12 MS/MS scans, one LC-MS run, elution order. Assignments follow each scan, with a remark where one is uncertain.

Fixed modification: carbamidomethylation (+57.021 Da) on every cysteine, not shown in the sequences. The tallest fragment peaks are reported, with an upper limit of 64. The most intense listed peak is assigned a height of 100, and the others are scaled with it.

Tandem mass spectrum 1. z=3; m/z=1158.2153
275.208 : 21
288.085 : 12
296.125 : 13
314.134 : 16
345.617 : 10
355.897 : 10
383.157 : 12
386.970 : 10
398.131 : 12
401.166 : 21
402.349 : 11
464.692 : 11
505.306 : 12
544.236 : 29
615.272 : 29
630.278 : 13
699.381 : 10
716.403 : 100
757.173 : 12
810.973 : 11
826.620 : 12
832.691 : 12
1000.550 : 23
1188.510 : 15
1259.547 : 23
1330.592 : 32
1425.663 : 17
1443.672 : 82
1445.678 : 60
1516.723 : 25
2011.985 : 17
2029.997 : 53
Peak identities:
y2 275.208
N(deam)GD internal 288.085
PSE-H2O internal 296.125
PSE internal 314.134
b5-H2O 398.131
PSES internal 401.166
y4 505.306
b6 544.236
b7 615.272
b15++ 630.278
y6 716.403
y9 1000.550
b14 1188.510
b15 1259.547
b16 1330.592
b17-H2O 1425.663
b17 1443.672
y14 1445.678
y15 1516.723
y20-H2O 2011.985
y20 2029.997
Sequences that fit:
* AN(deam)GDGKATGASADAAALPSESLAGSGEDNGLPNTEKK 85%
* something unlisted 15%
Observed mass: 3471.624 Da

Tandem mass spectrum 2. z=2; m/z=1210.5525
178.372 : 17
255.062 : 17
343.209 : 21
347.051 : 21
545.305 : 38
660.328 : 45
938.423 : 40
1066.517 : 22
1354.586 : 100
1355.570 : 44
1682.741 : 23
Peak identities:
y3 343.209
y5 545.305
y6 660.328
y8 938.423
b9 1066.517
y12 1354.586
y15 1682.741
Sequences that fit:
* FLKSDFAEQPGFDYN(deam)DTTPAR 90%
Observed mass: 2419.090 Da

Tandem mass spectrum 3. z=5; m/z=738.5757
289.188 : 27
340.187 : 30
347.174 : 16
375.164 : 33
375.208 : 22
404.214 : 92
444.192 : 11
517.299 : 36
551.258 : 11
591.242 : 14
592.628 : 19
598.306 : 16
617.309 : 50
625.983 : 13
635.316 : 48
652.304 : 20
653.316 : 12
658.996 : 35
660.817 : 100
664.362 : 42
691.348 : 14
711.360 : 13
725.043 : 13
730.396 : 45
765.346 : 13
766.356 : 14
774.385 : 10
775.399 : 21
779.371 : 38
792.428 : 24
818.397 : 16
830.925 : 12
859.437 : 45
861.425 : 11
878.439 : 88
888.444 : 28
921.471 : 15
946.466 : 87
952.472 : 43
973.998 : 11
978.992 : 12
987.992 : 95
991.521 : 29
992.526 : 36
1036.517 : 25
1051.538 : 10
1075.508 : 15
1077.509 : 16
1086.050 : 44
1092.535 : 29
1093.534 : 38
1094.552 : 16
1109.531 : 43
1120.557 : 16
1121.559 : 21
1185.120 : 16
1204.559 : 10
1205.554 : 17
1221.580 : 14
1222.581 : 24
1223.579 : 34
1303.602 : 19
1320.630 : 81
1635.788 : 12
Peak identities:
PEL internal 340.187
PNY internal 375.164
y3 375.208
PNYSE internal 591.242
y5 617.309
y11-NH3++ 652.304
y11++ 660.817
b19+++ 725.043
y6 730.396
y7 859.437
y8 946.466
b17-NH3++ 978.992
b18++ 1051.538
y9 1109.531
b21++ 1185.120
y10 1223.579
y11-NH3 1303.602
y11 1320.630
Sequences that fit:
* VVPELPEKYRPHQN(deam)GIDQAPVPNYSEINQMPK 85%
* something unlisted 15%
Observed mass: 3687.842 Da

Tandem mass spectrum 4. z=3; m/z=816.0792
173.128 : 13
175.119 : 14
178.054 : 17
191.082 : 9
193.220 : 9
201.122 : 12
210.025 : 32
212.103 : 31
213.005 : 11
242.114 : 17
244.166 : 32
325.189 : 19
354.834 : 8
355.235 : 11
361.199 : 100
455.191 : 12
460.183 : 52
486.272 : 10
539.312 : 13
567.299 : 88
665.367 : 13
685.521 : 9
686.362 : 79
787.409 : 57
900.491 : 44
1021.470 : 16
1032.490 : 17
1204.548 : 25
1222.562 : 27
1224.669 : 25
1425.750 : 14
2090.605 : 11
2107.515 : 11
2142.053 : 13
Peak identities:
y1 175.119
PN internal 212.103
GSP internal 242.114
PNL internal 325.189
y2 361.199
PAGGGN(deam) internal 455.191
b5 567.299
y5 686.362
y6 787.409
y7 900.491
b11 1021.470
b14-H2O 1204.548
b14 1222.562
y10 1224.669
y13 1425.750
Sequences that fit:
* RVSSHPAGGGN(deam)GGSPNLLTPLDWR 90%
Observed mass: 2445.216 Da

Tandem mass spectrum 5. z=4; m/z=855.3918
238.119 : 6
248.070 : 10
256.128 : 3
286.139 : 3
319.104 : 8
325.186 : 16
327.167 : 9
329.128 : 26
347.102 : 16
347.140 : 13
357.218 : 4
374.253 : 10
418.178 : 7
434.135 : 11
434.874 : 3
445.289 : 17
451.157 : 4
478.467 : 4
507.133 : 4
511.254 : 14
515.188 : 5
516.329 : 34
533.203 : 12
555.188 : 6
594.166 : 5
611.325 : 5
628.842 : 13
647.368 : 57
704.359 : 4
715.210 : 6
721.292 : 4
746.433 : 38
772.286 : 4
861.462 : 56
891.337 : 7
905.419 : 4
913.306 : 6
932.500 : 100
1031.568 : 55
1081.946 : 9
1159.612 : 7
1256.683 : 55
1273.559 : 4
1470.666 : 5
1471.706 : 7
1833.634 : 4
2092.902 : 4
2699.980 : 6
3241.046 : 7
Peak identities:
SC internal 248.070
VAD internal 286.139
PQV internal 325.186
b3-H2O 329.128
b3 347.140
y3 374.253
b4 418.178
y4 445.289
PQVAD internal 511.254
y5 516.329
b5 555.188
y12++ 628.842
y6 647.368
PYSKDI internal 704.359
b6 715.210
y7 746.433
y8 861.462
b8 913.306
y9 932.500
y10 1031.568
b19++ 1081.946
y11 1159.612
y12 1256.683
Sequences that fit:
* VSCADCPTPYSKDIEMASQPQVADVMAAAKR plus a sodium ion in place of a proton (+21.982 Da), site not determined 90%
Observed mass: 3417.538 Da

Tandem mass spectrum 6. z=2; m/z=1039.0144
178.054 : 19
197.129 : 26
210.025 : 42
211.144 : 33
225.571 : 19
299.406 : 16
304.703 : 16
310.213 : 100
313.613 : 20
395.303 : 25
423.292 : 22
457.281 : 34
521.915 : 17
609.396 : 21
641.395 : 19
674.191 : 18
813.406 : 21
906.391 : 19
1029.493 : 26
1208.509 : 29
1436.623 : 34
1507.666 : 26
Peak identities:
PV internal 197.129
b2 211.144
b3 310.213
a4 395.303
b4 423.292
PVIF internal 457.281
b6 641.395
y11 1208.509
y13 1436.623
y14 1507.666
Sequences that fit:
* LPVIFAVEN(deam)NHFGM(ox)GTSAR 40%
* LPVIFAVENN(deam)HFGM(ox)GTSAR 40%
* something unlisted 20%
The site of the modification is ambiguous.
Observed mass: 2076.014 Da

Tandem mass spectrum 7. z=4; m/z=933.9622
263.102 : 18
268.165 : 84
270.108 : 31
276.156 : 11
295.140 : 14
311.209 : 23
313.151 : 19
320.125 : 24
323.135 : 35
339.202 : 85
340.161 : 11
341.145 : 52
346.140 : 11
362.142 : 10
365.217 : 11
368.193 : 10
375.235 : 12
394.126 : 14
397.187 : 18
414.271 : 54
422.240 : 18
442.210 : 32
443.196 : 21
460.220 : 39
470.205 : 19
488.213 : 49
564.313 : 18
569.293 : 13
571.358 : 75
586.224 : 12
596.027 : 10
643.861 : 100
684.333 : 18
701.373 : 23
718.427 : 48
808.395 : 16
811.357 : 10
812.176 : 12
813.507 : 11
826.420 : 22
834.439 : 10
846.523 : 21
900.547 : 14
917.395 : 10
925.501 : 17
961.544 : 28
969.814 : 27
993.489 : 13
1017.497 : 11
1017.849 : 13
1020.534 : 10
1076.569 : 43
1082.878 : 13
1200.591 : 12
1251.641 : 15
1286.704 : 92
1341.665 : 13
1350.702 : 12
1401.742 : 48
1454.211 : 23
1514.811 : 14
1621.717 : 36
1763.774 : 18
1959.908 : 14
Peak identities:
b2 263.102
APV internal 268.165
DGP internal 270.108
b3 320.125
APVA internal 339.202
PQN(deam) internal 341.145
PAPV internal 365.217
AAPQ internal 368.193
y3 375.235
a5 460.220
b5-H2O 470.205
b5 488.213
PVAAPQ internal 564.313
PIDDK internal 569.293
y5 571.358
y11++ 643.861
b7 684.333
y12++ 701.373
y6 718.427
b9-H2O 808.395
b9 826.420
y7 846.523
y8 961.544
y25+++ 969.814
y26+++ 993.489
y9 1076.569
y11 1286.704
y23++ 1341.665
y12 1401.742
y25++ 1454.211
y13 1514.811
Sequences that fit:
* FDGPAPVAAPQN(deam)MNSTKTNEFIDPIDDKFPVSIR 35%
* FDGPAPVAAPQNMN(deam)STKTNEFIDPIDDKFPVSIR 25%
* FDGPAPVAAPQNMNSTKTN(deam)EFIDPIDDKFPVSIR 25%
* something unlisted 15%
The site of the modification is ambiguous.
Observed mass: 3731.820 Da

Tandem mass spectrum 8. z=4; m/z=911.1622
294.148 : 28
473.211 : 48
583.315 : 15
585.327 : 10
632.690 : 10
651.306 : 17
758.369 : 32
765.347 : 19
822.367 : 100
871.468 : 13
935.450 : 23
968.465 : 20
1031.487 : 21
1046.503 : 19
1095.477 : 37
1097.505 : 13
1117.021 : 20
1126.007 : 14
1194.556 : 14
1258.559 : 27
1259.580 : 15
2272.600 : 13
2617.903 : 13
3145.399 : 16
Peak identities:
y2 294.148
b4 473.211
y5 651.306
y7-CH4SO 758.369
y6 765.347
y7 822.367
y8 935.450
y9-CH4SO 1031.487
b9 1046.503
y9 1095.477
b20-NH3++ 1117.021
y10 1258.559
Sequences that fit:
* TYAHPPEIHPTNLSFNDIDSMYCIGNDELM(ox)K selected as M+3 40%
* TYAHPPEIHPTNLSFN(deam)DIDSMYCIGNDELM(ox)K selected as M+2 25%
* TYAHPPEIHPTN(deam)LSFNDIDSMYCIGNDELM(ox)K selected as M+2 25%
The extra dalton could be deamidation or an isotope peak.
Observed mass: 3640.620 Da (M+3 peak)

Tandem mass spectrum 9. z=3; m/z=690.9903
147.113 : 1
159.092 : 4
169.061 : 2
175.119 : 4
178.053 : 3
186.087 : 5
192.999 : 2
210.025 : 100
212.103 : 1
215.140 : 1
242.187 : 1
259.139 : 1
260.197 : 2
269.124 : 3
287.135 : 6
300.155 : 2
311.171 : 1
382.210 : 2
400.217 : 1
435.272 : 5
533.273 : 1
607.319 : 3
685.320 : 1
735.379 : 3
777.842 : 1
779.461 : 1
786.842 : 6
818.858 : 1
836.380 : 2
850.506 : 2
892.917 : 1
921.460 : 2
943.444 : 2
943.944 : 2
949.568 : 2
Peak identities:
imm W 159.092
b2-NH3 169.061
y1 175.119
b2 186.087
a3 259.139
b3-H2O 269.124
b3 287.135
b4-H2O 382.210
b4 400.217
y3 435.272
y4-NH3 533.273
y5 607.319
prec-NH3+++ 685.320
y6 735.379
y13-H2O++ 777.842
y13++ 786.842
y14++ 836.380
y15++ 892.917
y7 921.460
y16++ 943.444
y16++ M+1 943.944
Sequences that fit:
* ANTLVPEVNSSWQGDFIR + a calcium ion in place of two protons (+37.947 Da) (site open) 90%
Observed mass: 2069.949 Da

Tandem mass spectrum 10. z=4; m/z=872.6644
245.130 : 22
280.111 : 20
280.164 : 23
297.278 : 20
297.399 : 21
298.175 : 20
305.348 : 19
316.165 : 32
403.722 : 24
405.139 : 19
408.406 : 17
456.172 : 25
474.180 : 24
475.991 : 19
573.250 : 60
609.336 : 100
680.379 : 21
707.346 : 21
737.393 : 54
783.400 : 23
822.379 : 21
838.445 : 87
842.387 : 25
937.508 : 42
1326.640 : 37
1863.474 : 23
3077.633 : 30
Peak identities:
PF internal 245.130
PLS-H2O internal 280.164
PLS internal 298.175
PFA internal 316.165
b6 573.250
y5 609.336
y6 680.379
y7 737.393
b8 783.400
y8 838.445
y9 937.508
y13 1326.640
Sequences that fit:
* VEGDTAPLSASPFAYVEDYM(ox)GSNMVTGAPEHVK selected as M+2 85%
* something unlisted 15%
Observed mass: 3486.628 Da (M+2 peak)

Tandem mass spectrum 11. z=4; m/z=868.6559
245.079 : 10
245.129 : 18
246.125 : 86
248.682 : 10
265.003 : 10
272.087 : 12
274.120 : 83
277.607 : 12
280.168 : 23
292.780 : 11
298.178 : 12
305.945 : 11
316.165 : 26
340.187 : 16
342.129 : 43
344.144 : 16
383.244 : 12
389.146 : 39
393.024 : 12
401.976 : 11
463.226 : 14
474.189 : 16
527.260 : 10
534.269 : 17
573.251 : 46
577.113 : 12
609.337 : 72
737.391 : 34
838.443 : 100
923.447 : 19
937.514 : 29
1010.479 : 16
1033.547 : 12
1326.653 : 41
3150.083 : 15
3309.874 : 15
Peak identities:
PLS-H2O internal 280.168
PLS internal 298.178
PFA internal 316.165
VED internal 344.144
y3 383.244
b6 573.251
y5 609.337
y7 737.391
y8 838.443
b10-H2O 923.447
y9 937.514
b11-H2O 1010.479
y13 1326.653
Sequences that fit:
* VEGDTAPLSASPFAYVEDYMGSNMVTGAPEHVK selected as M+2 60%
* something unlisted 40%
Observed mass: 3470.594 Da (M+2 peak)

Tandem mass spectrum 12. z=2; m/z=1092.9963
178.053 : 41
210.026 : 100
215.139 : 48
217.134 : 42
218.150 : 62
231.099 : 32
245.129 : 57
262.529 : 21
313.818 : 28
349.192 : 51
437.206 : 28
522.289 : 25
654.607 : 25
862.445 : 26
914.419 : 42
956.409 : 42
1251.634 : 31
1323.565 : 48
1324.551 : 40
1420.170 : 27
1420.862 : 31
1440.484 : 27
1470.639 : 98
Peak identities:
a2 215.139
PF-CO internal 217.134
y2 218.150
TE internal 231.099
PF internal 245.129
y3 349.192
b4-H2O 437.206
b7 862.445
y15++ 914.419
y8 956.409
y11 1323.565
y12 1470.639
Sequences that fit:
* ELDPFIFGFYPETEEMAK with a sodium ion in place of a proton (+21.982 Da) (unlocalised) 40%
* something unlisted 60%
Observed mass: 2183.978 Da

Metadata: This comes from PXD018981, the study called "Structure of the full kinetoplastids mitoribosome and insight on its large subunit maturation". Species in the dataset: Leishmania tarentolae and Trypanosoma cruzi cruzi. For digestion, trypsin was used. The mass spectrometer was Q Exactive.